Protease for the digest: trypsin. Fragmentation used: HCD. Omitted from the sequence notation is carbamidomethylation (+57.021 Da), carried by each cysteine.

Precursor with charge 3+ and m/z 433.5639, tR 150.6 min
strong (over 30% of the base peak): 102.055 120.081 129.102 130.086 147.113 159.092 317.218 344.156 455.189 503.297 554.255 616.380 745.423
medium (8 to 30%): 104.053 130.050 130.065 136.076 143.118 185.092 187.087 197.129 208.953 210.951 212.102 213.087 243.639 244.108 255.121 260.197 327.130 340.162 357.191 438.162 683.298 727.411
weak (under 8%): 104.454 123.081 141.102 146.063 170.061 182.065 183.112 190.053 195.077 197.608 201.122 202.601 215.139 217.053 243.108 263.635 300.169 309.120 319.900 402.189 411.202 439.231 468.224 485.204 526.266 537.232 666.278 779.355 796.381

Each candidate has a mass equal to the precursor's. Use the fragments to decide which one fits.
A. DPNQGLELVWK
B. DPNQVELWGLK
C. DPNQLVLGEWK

B. The counts of b and y ions that match are 4 for A, 12 for B and 4 for C.

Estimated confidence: high
Explained peaks:
y3 317.218
y4 503.297
b4 455.189
y1 147.113
imm W 159.092
y5 616.380
b5 554.255
imm E 102.055
y1-H2O 129.102
y1-NH3 130.086
y6 745.423
b6 683.298
y4-NH3 2+ 243.639
y6-H2O 727.411
internal PNQ 340.162
y2 260.197
internal WG 244.108
b3 327.130
internal LWG 357.191
internal PN 212.102
b4-NH3 438.162
b2 213.087
a2 185.092
b6-NH3 666.278
internal NQ 243.108
internal PNQV 439.231
b3-H2O 309.120
b7 796.381
b5-NH3 537.232
b2-H2O 195.077
b7-NH3 779.355
internal LW 300.169